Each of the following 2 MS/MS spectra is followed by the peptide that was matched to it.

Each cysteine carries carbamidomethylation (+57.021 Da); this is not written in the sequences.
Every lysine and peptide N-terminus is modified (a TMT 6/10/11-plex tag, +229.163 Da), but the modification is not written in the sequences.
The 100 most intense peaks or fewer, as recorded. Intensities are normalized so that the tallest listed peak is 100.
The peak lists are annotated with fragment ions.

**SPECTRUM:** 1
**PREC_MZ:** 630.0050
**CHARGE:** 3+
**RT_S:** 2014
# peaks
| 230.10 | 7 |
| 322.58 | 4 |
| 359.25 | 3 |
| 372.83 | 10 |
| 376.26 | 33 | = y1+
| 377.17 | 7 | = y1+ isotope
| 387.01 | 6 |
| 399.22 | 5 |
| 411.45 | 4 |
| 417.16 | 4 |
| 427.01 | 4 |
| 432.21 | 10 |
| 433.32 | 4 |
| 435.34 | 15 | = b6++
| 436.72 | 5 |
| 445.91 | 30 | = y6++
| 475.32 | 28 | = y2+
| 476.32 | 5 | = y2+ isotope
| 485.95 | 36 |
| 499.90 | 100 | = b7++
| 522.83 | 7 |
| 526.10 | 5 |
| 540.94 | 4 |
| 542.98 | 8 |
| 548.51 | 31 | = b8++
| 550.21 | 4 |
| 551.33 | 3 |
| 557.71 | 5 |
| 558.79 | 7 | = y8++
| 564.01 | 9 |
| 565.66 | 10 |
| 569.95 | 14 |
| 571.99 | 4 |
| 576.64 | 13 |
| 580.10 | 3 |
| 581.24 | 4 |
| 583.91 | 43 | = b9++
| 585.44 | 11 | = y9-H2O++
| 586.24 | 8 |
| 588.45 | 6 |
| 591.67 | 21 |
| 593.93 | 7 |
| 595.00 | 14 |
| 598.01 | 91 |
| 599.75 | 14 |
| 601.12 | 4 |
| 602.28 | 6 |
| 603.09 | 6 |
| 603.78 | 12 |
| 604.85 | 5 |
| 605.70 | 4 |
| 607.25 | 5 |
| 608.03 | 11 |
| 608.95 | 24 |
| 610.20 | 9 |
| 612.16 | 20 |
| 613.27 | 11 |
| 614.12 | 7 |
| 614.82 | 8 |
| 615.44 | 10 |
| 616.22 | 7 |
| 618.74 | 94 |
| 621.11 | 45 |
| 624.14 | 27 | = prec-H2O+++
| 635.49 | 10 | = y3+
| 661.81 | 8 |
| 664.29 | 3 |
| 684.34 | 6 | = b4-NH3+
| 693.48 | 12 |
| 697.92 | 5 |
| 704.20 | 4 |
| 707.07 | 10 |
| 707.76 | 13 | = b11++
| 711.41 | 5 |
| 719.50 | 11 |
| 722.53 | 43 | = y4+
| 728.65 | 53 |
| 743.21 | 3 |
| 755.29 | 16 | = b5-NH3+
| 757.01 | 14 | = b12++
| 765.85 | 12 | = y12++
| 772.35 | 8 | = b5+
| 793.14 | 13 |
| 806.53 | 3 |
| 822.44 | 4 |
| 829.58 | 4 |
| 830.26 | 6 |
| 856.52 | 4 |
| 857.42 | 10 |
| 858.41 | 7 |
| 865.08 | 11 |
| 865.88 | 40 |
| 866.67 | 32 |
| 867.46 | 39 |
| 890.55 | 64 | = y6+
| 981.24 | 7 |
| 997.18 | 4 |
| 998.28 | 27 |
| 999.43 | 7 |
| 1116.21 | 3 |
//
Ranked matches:
#1 EREGAPEPASCVK: firm, 99%
Modified residues: only the fixed ones
Chemical formula: C74[13C]8H136N20[15N]2O26S
Taxon: Homo sapiens

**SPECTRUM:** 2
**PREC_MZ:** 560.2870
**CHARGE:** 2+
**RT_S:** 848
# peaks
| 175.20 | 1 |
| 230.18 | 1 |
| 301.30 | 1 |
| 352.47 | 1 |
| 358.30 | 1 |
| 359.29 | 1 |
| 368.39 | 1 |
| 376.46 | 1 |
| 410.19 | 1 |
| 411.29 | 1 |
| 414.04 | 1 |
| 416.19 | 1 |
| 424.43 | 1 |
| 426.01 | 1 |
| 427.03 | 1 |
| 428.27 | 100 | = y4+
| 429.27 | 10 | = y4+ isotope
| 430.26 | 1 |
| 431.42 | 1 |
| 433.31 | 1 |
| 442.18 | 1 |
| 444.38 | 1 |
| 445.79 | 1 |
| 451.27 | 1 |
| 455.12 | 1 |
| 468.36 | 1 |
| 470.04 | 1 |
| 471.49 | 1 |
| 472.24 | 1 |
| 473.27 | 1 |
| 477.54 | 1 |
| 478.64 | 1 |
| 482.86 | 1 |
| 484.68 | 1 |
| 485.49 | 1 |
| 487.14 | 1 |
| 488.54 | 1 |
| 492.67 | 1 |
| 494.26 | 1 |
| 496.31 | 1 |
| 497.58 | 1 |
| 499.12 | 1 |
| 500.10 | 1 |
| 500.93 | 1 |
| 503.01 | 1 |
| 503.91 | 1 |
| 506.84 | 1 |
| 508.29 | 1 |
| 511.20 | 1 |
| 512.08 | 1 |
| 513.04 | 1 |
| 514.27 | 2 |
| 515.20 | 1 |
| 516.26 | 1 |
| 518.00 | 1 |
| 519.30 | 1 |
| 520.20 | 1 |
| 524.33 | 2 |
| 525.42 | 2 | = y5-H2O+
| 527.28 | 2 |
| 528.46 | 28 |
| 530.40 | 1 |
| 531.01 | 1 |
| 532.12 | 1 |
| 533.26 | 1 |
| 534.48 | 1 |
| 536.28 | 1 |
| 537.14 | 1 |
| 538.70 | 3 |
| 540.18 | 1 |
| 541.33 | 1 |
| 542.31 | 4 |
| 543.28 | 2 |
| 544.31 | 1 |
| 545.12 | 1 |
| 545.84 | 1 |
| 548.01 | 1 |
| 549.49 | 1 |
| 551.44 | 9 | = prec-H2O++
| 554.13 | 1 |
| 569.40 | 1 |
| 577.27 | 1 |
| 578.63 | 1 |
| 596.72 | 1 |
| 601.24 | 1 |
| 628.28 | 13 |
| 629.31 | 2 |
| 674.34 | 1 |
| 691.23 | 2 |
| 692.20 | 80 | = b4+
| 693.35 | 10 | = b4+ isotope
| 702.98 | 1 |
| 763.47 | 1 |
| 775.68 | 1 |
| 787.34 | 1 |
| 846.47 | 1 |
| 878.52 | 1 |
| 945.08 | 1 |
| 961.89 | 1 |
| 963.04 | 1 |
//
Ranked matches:
#1 AM[Oxidation]EDPGVR: good, 90%
Modified residues: oxidation on M2
Chemical formula: C43[13C]4H79N12[15N]O16S
Taxon: Homo sapiens

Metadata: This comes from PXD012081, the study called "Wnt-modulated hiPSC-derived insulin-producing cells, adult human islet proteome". Biological source: Homo sapiens. Conditions of this sample: run type: fraction series; material: hiPSC-derived pancreatic endocrine cells and adult pancreatic islets (mixed in TMT pool); extract: basic pH reversed-phase peptide fraction. Proteolysis was carried out with trypsin. The peptide ions were fragmented by CID; the mass spectrometer was Orbitrap Fusion. Fragment masses are of low resolution, good to about 0.5 m/z.